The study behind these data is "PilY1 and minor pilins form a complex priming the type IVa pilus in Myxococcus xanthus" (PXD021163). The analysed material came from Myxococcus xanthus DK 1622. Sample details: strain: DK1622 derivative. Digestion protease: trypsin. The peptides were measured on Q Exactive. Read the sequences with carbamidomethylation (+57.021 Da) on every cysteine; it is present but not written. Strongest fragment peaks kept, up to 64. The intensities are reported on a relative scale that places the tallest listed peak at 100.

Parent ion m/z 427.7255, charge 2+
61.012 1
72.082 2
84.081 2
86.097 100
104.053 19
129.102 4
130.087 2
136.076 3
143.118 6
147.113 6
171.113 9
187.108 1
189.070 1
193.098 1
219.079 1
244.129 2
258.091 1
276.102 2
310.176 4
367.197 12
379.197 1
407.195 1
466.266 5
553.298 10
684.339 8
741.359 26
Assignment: LGMSVGYK (0.99)
Elemental formula: C38H63N9O11S
Error: -0.4 ppm
Intensity explained: 99%
Residues whose order the peaks leave open: none
Fragment annotation: 72.082 -> immonium V | 84.081 -> immonium K-NH3 | 86.097 -> immonium L/I | 104.053 -> immonium M | 129.102 -> y1-H2O | 130.087 -> y1-NH3 | 136.076 -> immonium Y | 143.118 -> a2 | 147.113 -> y1 | 171.113 -> b2 | 187.108 -> SV internal | 189.070 -> GM internal | 219.079 -> MS internal | 244.129 -> SVG internal | 258.091 -> GMS-H2O internal | 276.102 -> GMS internal | 310.176 -> y2 | 367.197 -> y3 | 407.195 -> SVGY internal | 466.266 -> y4 | 553.298 -> y5 | 684.339 -> y6 | 741.359 -> y7